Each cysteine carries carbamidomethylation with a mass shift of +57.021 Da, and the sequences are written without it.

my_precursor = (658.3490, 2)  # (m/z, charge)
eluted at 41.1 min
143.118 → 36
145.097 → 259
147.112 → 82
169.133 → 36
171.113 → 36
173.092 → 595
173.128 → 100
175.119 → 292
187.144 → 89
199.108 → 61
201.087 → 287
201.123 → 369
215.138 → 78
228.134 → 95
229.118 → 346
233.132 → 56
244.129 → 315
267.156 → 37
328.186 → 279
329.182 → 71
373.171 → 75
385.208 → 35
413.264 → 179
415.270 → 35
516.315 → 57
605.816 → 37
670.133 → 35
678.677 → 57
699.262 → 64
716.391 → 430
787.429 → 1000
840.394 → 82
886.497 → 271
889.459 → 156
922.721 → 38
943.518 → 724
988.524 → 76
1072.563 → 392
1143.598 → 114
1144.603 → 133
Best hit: TAAEGVAAEELVR
How sure: 0.99
Modified residues: none
Chemical formula: C55H94N16O21
Calculated monoisotopic mass: 1314.6779 Da
Error: +4.2 ppm
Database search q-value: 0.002
Observed mass: 1314.683 Da
Interpreted peaks: 787.43 [y7], 943.52 [y9], 173.09 [b2], 716.39 [y6], 1072.56 [y10], 244.13 [b3], 175.12 [y1], 201.09 [AE internal], 886.50 [y8], 145.10 [a2], 1144.60 [y11 iso1], 1143.60 [y11], 228.13 [GVA internal], 373.17 [b4], 516.32 [y4], 143.12 [VA-CO internal], 171.11 [VA internal]

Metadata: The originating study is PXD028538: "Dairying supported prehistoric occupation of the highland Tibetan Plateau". Recorded for this sample: extract: SP3 protein extraction, tryptic peptides. Protein cleavage by trypsin. The instrument used was Q Exactive.